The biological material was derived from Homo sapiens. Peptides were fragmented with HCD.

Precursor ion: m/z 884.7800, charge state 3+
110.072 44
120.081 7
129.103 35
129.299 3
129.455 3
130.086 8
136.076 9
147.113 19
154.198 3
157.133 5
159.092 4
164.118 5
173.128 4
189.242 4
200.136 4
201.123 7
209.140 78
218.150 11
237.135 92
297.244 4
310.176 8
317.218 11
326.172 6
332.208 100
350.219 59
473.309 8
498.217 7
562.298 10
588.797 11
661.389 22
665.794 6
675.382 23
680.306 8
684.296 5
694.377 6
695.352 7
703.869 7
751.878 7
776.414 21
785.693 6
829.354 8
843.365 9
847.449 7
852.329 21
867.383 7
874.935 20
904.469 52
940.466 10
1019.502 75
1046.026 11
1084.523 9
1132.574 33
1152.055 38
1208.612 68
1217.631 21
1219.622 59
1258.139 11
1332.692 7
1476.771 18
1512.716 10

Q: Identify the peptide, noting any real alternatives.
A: HVLPDLKEEDGSLSLDGADSTGVVAK
Certainty: 0.99

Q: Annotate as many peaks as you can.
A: 147.113 y1+, 218.150 y2+, 317.218 y3+, 473.309 y5+, 661.389 y7+, 776.414 y8+, 847.449 y9+, 904.469 y10+, 1019.502 y11+, 1132.574 y12+, 1219.622 y13+, 1332.692 y14+, 1476.771 y16+, 1046.026 y21++, 1152.055 y23++, 1208.612 y24++, 1258.139 y25++, 237.135 b2+, 350.219 b3+, 562.298 b5+, 675.382 b6+, 588.797 b10++, 874.935 b16++, 129.103 y1-H2O+, 130.086 y1-NH3+, 201.123 y2-NH3+, 200.136 y4-NH3++, 332.208 b3-H2O+, 751.878 b14-H2O++, 209.140 a2+, 326.172 int LPD, 110.072 imm(H)

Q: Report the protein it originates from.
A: Transcription intermediary factor 1-beta (TRIM28, Q13263), residues 670 to 695.

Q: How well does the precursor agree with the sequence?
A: -4.1 ppm, based on a calculated m/z of 884.7836.

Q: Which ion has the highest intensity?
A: The signal at m/z 332.208 corresponds to b3-H2O+, namely the first 3 residues (HVL), charge 1+ after loss of water.